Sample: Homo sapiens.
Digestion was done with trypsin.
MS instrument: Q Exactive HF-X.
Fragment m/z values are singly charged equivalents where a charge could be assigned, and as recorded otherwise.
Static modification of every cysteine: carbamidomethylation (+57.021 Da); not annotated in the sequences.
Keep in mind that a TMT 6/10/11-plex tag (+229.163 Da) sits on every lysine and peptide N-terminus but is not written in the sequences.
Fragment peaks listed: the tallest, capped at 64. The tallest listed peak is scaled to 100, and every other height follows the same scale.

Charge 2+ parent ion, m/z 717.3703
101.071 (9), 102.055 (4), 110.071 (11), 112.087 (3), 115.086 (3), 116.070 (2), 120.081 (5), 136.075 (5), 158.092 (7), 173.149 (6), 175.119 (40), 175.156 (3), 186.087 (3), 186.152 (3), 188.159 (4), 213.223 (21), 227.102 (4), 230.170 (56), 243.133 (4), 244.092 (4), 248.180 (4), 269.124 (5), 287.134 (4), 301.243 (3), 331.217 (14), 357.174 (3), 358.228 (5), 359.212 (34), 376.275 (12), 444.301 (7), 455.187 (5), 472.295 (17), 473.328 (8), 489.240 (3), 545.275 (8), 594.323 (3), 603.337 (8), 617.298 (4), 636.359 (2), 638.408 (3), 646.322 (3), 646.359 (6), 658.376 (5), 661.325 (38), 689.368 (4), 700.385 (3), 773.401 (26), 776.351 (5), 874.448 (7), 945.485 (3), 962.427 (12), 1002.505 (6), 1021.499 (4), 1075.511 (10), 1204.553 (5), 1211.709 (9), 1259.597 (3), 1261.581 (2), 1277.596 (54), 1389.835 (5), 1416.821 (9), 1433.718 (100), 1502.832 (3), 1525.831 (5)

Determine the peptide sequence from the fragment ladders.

Taking the precursor at m/z 717.3703 with its charge of 2+, we get a neutral mass of 1432.726 Da.

The y-ion series, read from the C-terminus, with a start of 19.018 (water plus a proton):
y1 175.119: +156.101 = R
y 489.240: +314.121 = tentatively Q + W, order unknown
y 661.325: +172.085 = tentatively A + T, order unknown
y 776.351: +115.026 = D
y 962.427: +186.076 = W
y 1075.511: +113.084 = L/I
MH+ minus the last y ion: 358.22 = E with the terminal +229.16

b series, N-terminal residue first, counted from a proton (1.007):
b1 359.212: +358.205 = E with the terminal +229.16
b2 472.295: +113.083 = L/I
b3 658.376: +186.081 = W
b4 773.401: +115.025 = D
b5 874.448: +101.047 = T
b6 945.485: +71.037 = A
b7 1002.505: +57.020 = G
b9 1259.597: +257.092 = tentatively C(+57.02) + P, or E + Q, order unknown
Beyond the last b ion, up to the whole peptide (MH+, less water): 156.13 = R

So far the sequence reads ELWDTAG(257.092 Da)R, with masses in place of the unread parts. I and L are not distinguished.

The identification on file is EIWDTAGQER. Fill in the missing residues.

Gap 257.092 -> QE (257.101)
Whole peptide: calculated 1432.715 Da, measured 1432.726.

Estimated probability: 0.90
Peak annotations:
101.071 immonium Q
102.055 immonium E
112.087 immonium R-NH3
158.092 y1-NH3
175.119 y1
230.170 tag ion
287.134 y2-NH3
331.217 a1
359.212 b1
444.301 a2
472.295 b2
489.240 y4
658.376 b3
661.325 y6
773.401 b4
776.351 y7
874.448 b5
945.485 b6
962.427 y8
1002.505 b7
1075.511 y9
1259.597 b9
1433.718 parent